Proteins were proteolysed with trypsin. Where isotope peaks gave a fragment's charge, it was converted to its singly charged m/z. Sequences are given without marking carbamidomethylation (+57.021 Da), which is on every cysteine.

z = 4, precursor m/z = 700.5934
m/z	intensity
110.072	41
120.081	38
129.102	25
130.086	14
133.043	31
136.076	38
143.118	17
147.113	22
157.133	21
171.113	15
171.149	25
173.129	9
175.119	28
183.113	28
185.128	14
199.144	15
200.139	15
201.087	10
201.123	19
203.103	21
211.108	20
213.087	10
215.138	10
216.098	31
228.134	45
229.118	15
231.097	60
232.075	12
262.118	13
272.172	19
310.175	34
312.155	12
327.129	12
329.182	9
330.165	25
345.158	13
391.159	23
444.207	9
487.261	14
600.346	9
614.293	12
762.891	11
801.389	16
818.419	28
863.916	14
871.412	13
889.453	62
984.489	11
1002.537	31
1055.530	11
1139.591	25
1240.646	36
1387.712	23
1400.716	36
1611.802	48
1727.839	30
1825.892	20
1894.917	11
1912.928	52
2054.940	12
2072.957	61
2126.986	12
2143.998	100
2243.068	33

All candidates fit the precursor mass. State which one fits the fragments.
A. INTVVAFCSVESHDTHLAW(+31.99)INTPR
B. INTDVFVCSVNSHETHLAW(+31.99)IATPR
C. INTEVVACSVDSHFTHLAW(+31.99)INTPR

The peptide is INTEVVACSVDSHFTHLAW(+31.99)INTPR (C). Tally of matched b and y ions: 13 for A, 6 for B and 20 for C.

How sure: 90%
Peak annotations: 110.072 [H immonium]; 120.081 [F immonium]; 133.043 [C(cam) immonium]; 143.118 [int VA-CO]; 157.133 [int LA-CO]; 171.113 [int VA]; 171.149 [int VV-CO]; 175.119 [y1]; 185.128 [int LA]; 199.144 [int VV]; 200.139 [a2]; 201.123 [int EV-CO]; 203.103 [int TE-CO]; 211.108 [b2-NH3]; 213.087 [int TE-H2O]; 216.098 [int NT]; 228.134 [b2]; 229.118 [int EV]; 231.097 [int TE]; 232.075 [int AC]; 272.172 [y2]; 312.155 [b3-NH3]; 329.182 [b3]; 330.165 [int TEV]; 444.207 [int NTEV]; 487.261 [y4]; 600.346 [y5]; 762.891 [y12 2+]; 801.389 [y6-NH3]; 818.419 [y6]; 863.916 [y14 2+]; 889.453 [y7]; 1002.537 [y8]; 1139.591 [y9]; 1240.646 [y10]; 1387.712 [y11]; 1611.802 [y13]; 1825.892 [y15]; 1894.917 [y16-H2O]; 1912.928 [y16]; 2054.940 [y17-H2O]; 2072.957 [y17]; 2126.986 [y18-NH3]; 2143.998 [y18]; 2243.068 [y19]